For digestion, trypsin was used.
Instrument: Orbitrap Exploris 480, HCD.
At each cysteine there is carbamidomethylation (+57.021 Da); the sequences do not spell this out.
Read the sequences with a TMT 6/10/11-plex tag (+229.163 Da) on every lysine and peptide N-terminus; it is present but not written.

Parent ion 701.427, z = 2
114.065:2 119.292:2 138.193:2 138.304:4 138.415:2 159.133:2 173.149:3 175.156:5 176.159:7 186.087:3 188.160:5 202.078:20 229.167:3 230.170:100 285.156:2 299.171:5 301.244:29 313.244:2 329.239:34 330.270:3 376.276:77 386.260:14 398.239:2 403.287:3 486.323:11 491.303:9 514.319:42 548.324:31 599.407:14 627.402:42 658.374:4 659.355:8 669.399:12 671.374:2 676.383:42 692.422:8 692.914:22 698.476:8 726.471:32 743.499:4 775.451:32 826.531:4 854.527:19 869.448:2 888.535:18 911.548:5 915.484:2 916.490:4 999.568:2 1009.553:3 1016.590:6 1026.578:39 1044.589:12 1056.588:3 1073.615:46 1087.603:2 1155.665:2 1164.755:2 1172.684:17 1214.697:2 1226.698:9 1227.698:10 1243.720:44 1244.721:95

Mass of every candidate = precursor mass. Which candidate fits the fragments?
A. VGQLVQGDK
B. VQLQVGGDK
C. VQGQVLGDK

Best fit: A
Matched fragment ions of the b and y series: 16 for A, 8 for B and 10 for C.

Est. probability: 99%
Fragment matches: 186.087 is internal GQ, 230.170 is cleaved tag, 285.156 is internal VQG, 299.171 is internal GQL, 301.244 is a1, 329.239 is b1, 376.276 is y1, 386.260 is b2, 398.239 is internal GQLV, 486.323 is a3, 491.303 is y2, 514.319 is b3, 548.324 is y3, 599.407 is a4, 627.402 is b4, 658.374 is y4-18, 659.355 is y4-17, 676.383 is y4, 692.422 is p-18^2, 692.914 is p-17^2, 698.476 is a5, 726.471 is b5, 775.451 is y5, 826.531 is a6, 854.527 is b6, 888.535 is y6, 911.548 is b7, 999.568 is y7-17, 1009.553 is b8-17, 1016.590 is y7, 1026.578 is b8, 1056.588 is y8-17, 1073.615 is y8